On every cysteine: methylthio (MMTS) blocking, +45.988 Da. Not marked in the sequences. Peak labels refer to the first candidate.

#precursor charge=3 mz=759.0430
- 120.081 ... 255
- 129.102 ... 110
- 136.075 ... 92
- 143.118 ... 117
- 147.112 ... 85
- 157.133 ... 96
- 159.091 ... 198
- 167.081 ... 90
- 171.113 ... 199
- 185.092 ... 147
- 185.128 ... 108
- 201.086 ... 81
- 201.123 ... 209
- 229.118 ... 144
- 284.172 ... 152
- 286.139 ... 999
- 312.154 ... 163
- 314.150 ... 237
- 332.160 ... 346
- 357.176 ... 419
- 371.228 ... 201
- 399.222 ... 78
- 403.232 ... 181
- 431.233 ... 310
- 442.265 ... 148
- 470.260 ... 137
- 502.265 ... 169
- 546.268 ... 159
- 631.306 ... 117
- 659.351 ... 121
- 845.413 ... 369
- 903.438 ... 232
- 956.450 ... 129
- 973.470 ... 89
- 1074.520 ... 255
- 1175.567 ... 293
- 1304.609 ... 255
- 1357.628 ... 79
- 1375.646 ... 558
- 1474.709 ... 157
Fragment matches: [(147.112, "y1+ +K"), (284.172, "y2+ +H"), (546.268, "y4+ +DF"), (659.351, "y5+ +I"), (845.413, "y7+ +GE"), (973.470, "y8+ +Q"), (1074.520, "y9+ +T"), (1175.567, "y10+ +T"), (1304.609, "y11+ +E"), (1375.646, "y12+ +A"), (1474.709, "y13+ +V"), (903.438, "y16++ +PSF"), (171.113, "b2+ +LG"), (286.139, "b3+ +D"), (399.222, "b4+ +L"), (470.260, "b5+ +A"), (129.102, "y1-H2O+"), (956.450, "y8-NH3+"), (1357.628, "y12-H2O+"), (143.118, "a2+"), (371.228, "a4+"), (442.265, "a5+"), (157.133, "int LA-CO"), (167.081, "int PS-H2O"), (185.092, "int PS"), (185.128, "int LA"), (201.086, "int AE"), (201.123, "int DL-CO"), (229.118, "int DL"), (314.150, "int PSF-H2O"), (332.160, "int PSF"), (357.176, "int GDLA"), (502.265, "int PSFVA"), (631.306, "int PSFVAE"), (120.081, "imm(F)")]
Best hit: LGDLAPSFVAETTQGEIDFHK
Assignment confidence: 0.99
Could also be: none
Modifications: none; Molecular formula: C102H155N25O34; Matched intensity: 89%; Bonds covered: 15 of 20; Protein's organism: Marchantia polymorpha; Measured neutral mass: 2274.107 Da

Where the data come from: Sample species: Marchantia polymorpha. Enzyme used for proteolysis: trypsin. MS instrument: Orbitrap Exploris 480 | fragmentation: HCD.